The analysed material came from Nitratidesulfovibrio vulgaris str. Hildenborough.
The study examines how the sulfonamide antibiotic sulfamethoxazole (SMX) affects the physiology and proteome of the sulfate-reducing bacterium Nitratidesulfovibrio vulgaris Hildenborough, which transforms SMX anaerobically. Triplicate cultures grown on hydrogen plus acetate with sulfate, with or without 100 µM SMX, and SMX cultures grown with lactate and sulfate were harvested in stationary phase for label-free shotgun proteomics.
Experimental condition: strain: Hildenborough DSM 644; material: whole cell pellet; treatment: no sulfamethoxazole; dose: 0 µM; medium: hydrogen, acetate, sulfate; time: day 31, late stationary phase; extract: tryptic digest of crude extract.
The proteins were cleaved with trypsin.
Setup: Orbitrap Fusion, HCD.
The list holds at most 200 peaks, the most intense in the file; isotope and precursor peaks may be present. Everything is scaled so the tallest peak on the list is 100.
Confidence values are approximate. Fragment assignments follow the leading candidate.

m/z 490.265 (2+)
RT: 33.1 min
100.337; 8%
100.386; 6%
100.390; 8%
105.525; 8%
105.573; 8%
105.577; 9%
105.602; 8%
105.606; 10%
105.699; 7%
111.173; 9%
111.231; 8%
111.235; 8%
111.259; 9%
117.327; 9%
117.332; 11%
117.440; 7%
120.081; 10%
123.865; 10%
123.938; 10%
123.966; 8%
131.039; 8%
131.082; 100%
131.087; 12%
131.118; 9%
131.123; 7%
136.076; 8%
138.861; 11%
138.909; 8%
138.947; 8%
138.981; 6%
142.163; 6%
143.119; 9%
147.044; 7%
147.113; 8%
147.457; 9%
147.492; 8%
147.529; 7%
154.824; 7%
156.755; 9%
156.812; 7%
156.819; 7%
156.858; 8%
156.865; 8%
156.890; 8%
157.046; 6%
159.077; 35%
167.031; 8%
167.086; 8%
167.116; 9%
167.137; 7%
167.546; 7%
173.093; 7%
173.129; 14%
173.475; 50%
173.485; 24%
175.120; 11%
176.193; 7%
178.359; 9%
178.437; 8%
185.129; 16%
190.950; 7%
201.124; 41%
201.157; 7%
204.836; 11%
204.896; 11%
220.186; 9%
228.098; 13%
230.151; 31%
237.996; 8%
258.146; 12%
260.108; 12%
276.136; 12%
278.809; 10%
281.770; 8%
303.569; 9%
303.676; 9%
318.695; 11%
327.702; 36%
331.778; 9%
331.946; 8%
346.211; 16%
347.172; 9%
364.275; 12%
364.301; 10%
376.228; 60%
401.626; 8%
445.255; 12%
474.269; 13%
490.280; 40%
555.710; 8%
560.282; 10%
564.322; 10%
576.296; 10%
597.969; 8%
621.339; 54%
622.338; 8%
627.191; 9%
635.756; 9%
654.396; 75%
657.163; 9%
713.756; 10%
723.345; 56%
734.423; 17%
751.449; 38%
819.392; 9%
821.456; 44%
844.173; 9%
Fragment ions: {"120.081": "immonium F", "131.082": "a2", "147.113": "y1", "159.077": "b2", "228.098": "b3-H2O", "258.146": "y2-NH3", "346.211": "y3", "347.172": "int FQA", "474.269": "y4", "621.339": "y5", "622.338": "y5+i", "734.423": "y6", "821.456": "y7"}
Peptide matches:
- SASLFQAQK (high, 99%)
Modifications: none
Chemical formula: C43H70N12O14
Calculated mass: 978.5134 Da
Matched intensity: 22%
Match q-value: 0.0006
From protein: Flagellar hook-associated protein 2 (DVU_0863, Q72DR6)
Position in protein: 308-316
Observed mass: 978.515 Da
Order not fixed by the main ion series: S1-A2, A7-Q8